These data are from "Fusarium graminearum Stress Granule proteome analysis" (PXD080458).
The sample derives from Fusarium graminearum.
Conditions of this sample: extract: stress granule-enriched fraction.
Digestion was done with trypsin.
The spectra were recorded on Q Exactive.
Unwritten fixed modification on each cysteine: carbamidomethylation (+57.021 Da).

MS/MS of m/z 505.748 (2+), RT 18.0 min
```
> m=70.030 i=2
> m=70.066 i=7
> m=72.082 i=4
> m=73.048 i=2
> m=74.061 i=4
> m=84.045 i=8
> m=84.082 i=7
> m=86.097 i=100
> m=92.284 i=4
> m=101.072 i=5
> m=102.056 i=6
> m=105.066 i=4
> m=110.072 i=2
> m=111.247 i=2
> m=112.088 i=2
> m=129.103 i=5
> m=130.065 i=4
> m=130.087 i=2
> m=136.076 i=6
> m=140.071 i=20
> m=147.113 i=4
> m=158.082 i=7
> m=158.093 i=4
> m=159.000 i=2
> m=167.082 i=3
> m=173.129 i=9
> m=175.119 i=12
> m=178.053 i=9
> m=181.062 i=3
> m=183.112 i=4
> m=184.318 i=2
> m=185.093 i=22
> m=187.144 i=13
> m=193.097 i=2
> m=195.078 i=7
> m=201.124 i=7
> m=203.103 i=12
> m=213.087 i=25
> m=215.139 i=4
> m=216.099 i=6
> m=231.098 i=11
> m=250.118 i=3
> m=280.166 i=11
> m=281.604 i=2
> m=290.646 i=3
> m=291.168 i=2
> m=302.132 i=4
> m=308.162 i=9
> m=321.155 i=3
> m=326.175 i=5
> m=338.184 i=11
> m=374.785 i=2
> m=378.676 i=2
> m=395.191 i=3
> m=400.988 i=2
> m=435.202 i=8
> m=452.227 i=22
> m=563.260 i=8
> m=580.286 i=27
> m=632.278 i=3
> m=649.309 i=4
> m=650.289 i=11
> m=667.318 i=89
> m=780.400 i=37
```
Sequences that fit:
1) ETLSQNYR [almost certain]
Elemental formula: C42H67N13O16
Theoretical neutral mass: 1009.4829 Da
Matched intensity: 73%
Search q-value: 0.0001
From protein: Nucleolar protein 16 (FUG_LOCUS89389, A0A2H3HQV9)
Organism: Gibberella zeae
Neutral mass: 1009.481 Da
Residues the ladder does not order: E1-T2
Assigned peaks:
```
> m=70.030 i=2 "?"
> m=70.066 i=7 "?"
> m=72.082 i=4 "?"
> m=73.048 i=2 "?"
> m=74.061 i=4 "Imm-T"
> m=84.045 i=8 "Imm-E-H2O"
> m=84.082 i=7 "?"
> m=86.097 i=100 "Imm-L/I"
> m=92.284 i=4 "?"
> m=101.072 i=5 "Imm-Q"
> m=102.056 i=6 "a1"
> m=105.066 i=4 "?"
> m=110.072 i=2 "?"
> m=111.247 i=2 "?"
> m=112.088 i=2 "Imm-R-NH3"
> m=129.103 i=5 "?"
> m=130.065 i=4 "?"
> m=130.087 i=2 "?"
> m=136.076 i=6 "Imm-Y"
> m=140.071 i=20 "?"
> m=147.113 i=4 "?"
> m=158.082 i=7 "?"
> m=158.093 i=4 "y1-NH3"
> m=159.000 i=2 "?"
> m=167.082 i=3 "?"
> m=173.129 i=9 "int LS-CO"
> m=175.119 i=12 "y1"
> m=178.053 i=9 "?"
> m=181.062 i=3 "?"
> m=183.112 i=4 "int LS-H2O"
> m=184.318 i=2 "?"
> m=185.093 i=22 "?"
> m=187.144 i=13 "int TL-CO"
> m=193.097 i=2 "?"
> m=195.078 i=7 "?"
> m=201.124 i=7 "int LS"
> m=203.103 i=12 "a2"
> m=213.087 i=25 "b2-H2O"
> m=215.139 i=4 "int TL"
> m=216.099 i=6 "int SQ"
> m=231.098 i=11 "b2"
> m=250.118 i=3 "?"
> m=280.166 i=11 "?"
> m=281.604 i=2 "?"
> m=290.646 i=3 "y4++"
> m=291.168 i=2 "?"
> m=302.132 i=4 "?"
> m=308.162 i=9 "?"
> m=321.155 i=3 "y2-NH3"
> m=326.175 i=5 "b3-H2O"
> m=338.184 i=11 "y2"
> m=374.785 i=2 "?"
> m=378.676 i=2 "?"
> m=395.191 i=3 "?"
> m=400.988 i=2 "?"
> m=435.202 i=8 "y3-NH3"
> m=452.227 i=22 "y3"
> m=563.260 i=8 "y4-NH3"
> m=580.286 i=27 "y4"
> m=632.278 i=3 "?"
> m=649.309 i=4 "y5-H2O"
> m=650.289 i=11 "y5-NH3"
> m=667.318 i=89 "y5"
> m=780.400 i=37 "y6"
```